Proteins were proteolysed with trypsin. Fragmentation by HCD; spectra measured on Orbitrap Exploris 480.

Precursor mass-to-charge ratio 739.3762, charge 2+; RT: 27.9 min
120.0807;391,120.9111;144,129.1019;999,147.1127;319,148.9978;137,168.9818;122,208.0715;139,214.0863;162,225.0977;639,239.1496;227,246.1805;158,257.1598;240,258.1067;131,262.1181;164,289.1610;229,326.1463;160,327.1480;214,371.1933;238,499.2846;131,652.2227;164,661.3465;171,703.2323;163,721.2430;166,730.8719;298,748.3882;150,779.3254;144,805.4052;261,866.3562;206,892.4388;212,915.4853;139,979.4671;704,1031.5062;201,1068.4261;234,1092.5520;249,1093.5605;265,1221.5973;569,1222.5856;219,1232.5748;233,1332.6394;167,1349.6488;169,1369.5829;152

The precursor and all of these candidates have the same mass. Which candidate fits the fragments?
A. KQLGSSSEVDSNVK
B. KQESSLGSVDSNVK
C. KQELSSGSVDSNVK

KQELSSGSVDSNVK, choice C.

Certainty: 0.99
Fragment ions: y1+ at 147.11, y2+ at 246.18, y6+ at 661.35, y7+ at 748.39, y8+ at 805.41, y9+ at 892.44, y10+ at 979.47, y11+ at 1092.55, y12+ at 1221.60, y13+ at 1349.65, b2+ at 257.16, b4+ at 499.28, b10+ at 1031.51, b12+ at 1232.57, y1-H2O+ at 129.10, y13-NH3+ at 1332.64, b2-H2O+ at 239.15, precursor-NH3++ at 730.87, internal-QE at 258.11, internal-QEL at 371.19, y11+ isotope at 1093.56